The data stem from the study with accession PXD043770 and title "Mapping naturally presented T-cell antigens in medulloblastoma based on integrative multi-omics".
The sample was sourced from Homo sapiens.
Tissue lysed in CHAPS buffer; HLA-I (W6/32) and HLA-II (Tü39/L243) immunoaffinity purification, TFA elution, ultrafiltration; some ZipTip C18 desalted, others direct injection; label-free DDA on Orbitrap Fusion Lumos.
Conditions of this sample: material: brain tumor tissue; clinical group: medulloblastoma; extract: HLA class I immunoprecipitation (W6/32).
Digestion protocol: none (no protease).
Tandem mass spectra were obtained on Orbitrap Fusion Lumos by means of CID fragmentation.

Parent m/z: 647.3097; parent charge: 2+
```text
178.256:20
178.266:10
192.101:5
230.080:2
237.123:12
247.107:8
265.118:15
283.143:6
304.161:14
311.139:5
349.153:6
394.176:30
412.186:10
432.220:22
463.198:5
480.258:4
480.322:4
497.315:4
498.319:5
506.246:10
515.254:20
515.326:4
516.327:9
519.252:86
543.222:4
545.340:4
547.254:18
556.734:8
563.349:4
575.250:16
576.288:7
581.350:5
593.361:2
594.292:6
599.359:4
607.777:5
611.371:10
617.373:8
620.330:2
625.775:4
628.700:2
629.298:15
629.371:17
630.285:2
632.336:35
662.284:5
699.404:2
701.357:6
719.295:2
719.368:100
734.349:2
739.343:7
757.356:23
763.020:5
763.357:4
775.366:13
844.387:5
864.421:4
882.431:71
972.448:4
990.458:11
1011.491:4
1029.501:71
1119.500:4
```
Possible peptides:
  YTFYSISQER (prob. 0.99)
Molecular formula: C59H84N14O19
Error: +0.9 ppm
Backbone bonds with an ion: 8 of 9
Protein's organism: Homo sapiens
Measured neutral mass: 1292.605 Da
Order not fixed by the main ion series: Y1-T2
Interpreted peaks: 304.161 y2; 432.220 y3; 519.252 y4; 632.336 y5; 719.368 y6; 882.431 y7; 1029.501 y8; 515.254 y8++; 265.118 b2; 412.186 b3; 575.250 b4; 662.284 b5; 775.366 b6; 990.458 b8; 1119.500 b9; 701.357 y6-H2O; 864.421 y7-H2O; 1011.491 y8-H2O; 506.246 y8-H2O++; 247.107 b2-H2O; 394.176 b3-H2O; 757.356 b6-H2O; 844.387 b7-H2O; 972.448 b8-H2O; 237.123 a2; 547.254 a4; 283.143 int. FY-CO; 311.139 int. FY